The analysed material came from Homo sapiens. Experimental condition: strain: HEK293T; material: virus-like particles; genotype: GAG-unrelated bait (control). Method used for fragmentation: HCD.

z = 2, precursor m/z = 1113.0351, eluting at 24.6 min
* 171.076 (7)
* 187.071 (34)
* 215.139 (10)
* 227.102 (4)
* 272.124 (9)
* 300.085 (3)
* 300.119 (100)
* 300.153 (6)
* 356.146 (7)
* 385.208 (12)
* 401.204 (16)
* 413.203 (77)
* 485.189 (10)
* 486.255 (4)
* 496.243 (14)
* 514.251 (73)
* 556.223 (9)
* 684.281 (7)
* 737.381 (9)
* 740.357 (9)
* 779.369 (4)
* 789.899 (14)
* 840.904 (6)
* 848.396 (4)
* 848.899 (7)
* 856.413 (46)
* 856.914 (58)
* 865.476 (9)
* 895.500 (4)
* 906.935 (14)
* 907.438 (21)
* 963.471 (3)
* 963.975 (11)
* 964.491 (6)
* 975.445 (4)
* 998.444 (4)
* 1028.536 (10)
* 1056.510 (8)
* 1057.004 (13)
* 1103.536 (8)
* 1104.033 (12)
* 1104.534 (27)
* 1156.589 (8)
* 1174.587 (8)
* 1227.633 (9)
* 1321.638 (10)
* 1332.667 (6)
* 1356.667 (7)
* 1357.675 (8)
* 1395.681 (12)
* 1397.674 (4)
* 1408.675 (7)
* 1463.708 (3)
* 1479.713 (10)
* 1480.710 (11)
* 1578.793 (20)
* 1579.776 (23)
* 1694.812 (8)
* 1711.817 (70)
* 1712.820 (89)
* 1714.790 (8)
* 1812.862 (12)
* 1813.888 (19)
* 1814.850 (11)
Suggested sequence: [+42.0106]-AGELTPEEEAQYKKAFSAVD, 0.99
Modifications: acetylation on the N-terminus | Elemental formula: C98H149N23O36 | Calculated monoisotopic mass: 2224.0536 Da | Error: +0.9 ppm | Explained intensity: 77% | Bonds covered: 11 of 19 | Species: Homo sapiens | Measured neutral mass: 2224.056 Da
Peak labels: y7 = 737.381 | y8 = 865.476 | y9 = 1028.536 | y10 = 1156.589 | y11 = 1227.633 | y12 = 1356.667 | y15 = 1711.817 | y15²⁺ = 856.413 | y16 = 1812.862 | y16²⁺ = 906.935 | y17²⁺ = 963.471 | y19²⁺ = 1056.510 | b2 = 171.076 | b3 = 300.119 | b4 = 413.203 | b5 = 514.251 | b5-H2O = 496.243 | a3 = 272.124 | a4 = 385.208 | a5 = 486.255 | parent-H2O²⁺ = 1104.033 | int(GE) = 187.071 | int(LT) = 215.139 | int(PE) = 227.102 | int(GEL) = 300.153 | int(PEE) = 356.146 | int(GELT) = 401.204 | int(PEEE) = 485.189 | int(PEEEA) = 556.223 | int(PEEEAQ) = 684.281 | y15²⁺ isotope = 856.914 | y16²⁺ isotope = 907.438 | y19²⁺ isotope = 1057.004 | parent-H2O²⁺ isotope = 1104.534 | y12 isotope = 1357.675 | y15 isotope = 1712.820